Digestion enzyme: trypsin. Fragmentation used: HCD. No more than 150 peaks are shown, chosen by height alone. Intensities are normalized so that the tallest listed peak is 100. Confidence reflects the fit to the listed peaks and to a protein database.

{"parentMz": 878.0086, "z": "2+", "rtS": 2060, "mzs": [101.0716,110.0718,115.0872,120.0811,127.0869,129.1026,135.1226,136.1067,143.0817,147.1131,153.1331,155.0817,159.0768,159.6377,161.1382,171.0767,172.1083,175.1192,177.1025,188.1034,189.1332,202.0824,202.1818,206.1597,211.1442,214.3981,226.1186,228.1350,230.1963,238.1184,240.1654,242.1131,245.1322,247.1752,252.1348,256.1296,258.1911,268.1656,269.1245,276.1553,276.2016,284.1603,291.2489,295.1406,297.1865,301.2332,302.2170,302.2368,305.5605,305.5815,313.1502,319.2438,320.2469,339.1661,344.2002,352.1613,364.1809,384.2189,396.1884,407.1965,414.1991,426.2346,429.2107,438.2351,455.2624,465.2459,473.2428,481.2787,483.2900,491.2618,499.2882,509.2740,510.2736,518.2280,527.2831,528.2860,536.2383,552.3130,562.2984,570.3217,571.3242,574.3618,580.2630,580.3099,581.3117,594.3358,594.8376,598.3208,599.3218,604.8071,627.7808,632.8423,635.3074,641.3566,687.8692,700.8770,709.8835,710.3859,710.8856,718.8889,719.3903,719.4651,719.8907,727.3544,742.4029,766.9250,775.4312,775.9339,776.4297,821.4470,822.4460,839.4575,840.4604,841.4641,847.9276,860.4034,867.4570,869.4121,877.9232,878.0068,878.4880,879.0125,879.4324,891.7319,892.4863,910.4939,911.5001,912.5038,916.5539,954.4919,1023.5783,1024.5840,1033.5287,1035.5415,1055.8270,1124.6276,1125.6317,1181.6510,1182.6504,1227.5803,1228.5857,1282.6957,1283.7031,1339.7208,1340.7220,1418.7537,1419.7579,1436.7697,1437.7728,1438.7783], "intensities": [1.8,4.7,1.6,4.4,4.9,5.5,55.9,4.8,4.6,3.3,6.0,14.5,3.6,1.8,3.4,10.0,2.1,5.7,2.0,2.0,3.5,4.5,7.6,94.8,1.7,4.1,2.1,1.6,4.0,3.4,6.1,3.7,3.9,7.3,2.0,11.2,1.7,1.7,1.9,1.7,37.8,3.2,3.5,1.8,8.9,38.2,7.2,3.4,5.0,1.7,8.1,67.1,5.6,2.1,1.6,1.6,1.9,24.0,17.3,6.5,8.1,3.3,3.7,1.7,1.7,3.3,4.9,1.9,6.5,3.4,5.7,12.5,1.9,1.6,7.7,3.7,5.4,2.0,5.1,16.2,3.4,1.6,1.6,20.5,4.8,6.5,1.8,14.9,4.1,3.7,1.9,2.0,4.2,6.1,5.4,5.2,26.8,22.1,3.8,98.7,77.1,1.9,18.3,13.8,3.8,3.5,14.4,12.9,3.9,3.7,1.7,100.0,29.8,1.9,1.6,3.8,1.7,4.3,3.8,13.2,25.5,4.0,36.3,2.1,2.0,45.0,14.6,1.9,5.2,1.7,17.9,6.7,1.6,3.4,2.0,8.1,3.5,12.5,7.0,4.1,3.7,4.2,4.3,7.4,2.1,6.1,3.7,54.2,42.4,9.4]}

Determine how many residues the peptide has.
Residue count: 19.

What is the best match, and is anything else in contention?
AK[Label:13C(6)]IPGTGTLAPTASVSGSK[Label:13C(6)], 99%

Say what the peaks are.
y1 at 153.1331 | y2 at 240.1654 | y3 at 297.1865 | y4 at 384.2189 | y5 at 483.2900 | y6 at 570.3217 | y7 at 641.3566 | y8 at 742.4029 | y9 at 839.4575 | y10 at 910.4939 | y11 at 1023.5783 | y12 at 1124.6276 | y13 at 1181.6510 | y14 at 1282.6957 | y15 at 1339.7208 | y16 at 1436.7697 | y16++ at 718.8889 | y17++ at 775.4312 | b2 at 206.1597 | b3 at 319.2438 | b6 at 574.3618 | b10 at 916.5539 | y1-H2O at 135.1226 | y1-NH3 at 136.1067 | y6-H2O at 552.3130 | y9-H2O at 821.4470 | y10-H2O at 892.4863 | y14-H2O++ at 632.8423 | y16-H2O at 1418.7537 | y16-H2O++ at 709.8835 | y17-NH3++ at 766.9250 | b2-NH3 at 189.1332 | b3-H2O at 301.2332 | b3-NH3 at 302.2170 | a3 at 291.2489 | precursor++ at 878.0068 | internal PG-CO at 127.0869 | internal PG at 155.0817 | internal GT at 159.0768 | internal IP at 211.1442 | internal PGT-H2O at 238.1184 | internal PGT at 256.1296 | internal IPG at 268.1656 | internal PGTG at 313.1502 | internal PGTGT at 414.1991 | internal PGTGTL at 527.2831 | b3-H2O isotope at 302.2368 | b3 isotope at 320.2469 | internal PGTGTL isotope at 528.2860 | y6 isotope at 571.3242 | y16-H2O++ isotope at 710.3859 | y16-H2O++ 2nd isotope at 710.8856 | y16++ isotope at 719.3903 | y16++ 2nd isotope at 719.8907 | y17++ isotope at 775.9339 | y17++ 2nd isotope at 776.4297 | y9-H2O isotope at 822.4460 | y9 isotope at 840.4604 | y9 2nd isotope at 841.4641 | y10 isotope at 911.5001 | y10 2nd isotope at 912.5038 | y11 isotope at 1024.5840 | y12 isotope at 1125.6317 | y13 isotope at 1182.6504 | y14 isotope at 1283.7031 | y15 isotope at 1340.7220 | y16-H2O isotope at 1419.7579 | y16 isotope at 1437.7728 | y16 2nd isotope at 1438.7783

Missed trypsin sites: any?
Zero missed sites.

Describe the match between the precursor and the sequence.
With a calculated m/z of 878.0061, the error comes to +2.8 ppm.

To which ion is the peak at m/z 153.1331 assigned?
m/z: 153.1331 | Ion: y1 | Description: the last residue (K), charge 1+